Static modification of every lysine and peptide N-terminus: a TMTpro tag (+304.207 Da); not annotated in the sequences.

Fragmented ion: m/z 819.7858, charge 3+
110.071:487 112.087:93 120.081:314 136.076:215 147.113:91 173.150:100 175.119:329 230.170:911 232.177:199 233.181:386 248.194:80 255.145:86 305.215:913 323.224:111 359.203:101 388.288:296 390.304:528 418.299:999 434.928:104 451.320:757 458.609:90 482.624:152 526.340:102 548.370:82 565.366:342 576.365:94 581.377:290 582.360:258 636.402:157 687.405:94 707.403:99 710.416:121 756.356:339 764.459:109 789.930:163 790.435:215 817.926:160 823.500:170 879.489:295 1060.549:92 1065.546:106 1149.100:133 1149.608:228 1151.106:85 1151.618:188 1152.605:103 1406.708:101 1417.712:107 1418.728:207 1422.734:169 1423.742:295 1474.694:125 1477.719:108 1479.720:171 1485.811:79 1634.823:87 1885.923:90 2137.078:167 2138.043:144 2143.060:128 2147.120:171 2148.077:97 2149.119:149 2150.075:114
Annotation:
b1 418.30
whole tag 305.22
y1 451.32
a1 390.30
b2 565.37
F immonium 120.08
b5 879.49
y2 582.36
y11(2+) iso1 790.44
y4 823.50
y11(2+) 789.93
b12(2+) 817.93
b3 636.40
y3 710.42
b4 764.46
b7 1065.55
b10 1406.71
R-17 immonium 112.09
b12 1634.82
Assignment: IFAQDGEGQRIDIQMK
Match confidence: very high
Modified residues: only the fixed ones
Mass error: +0.5 ppm
Share of listed intensity explained: 42%
Bonds covered: 11 of 15
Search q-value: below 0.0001
Organism: Homo sapiens
Stretches of unproven order: G6-E7, G8-R10, I11-D12

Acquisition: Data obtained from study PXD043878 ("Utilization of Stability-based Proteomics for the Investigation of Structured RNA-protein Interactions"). Taxonomy: Homo sapiens. Sample conditions: strain: LNCaP; material: nuclear lysate. Digestion: trypsin. These are HCD spectra acquired on Orbitrap Exploris 480.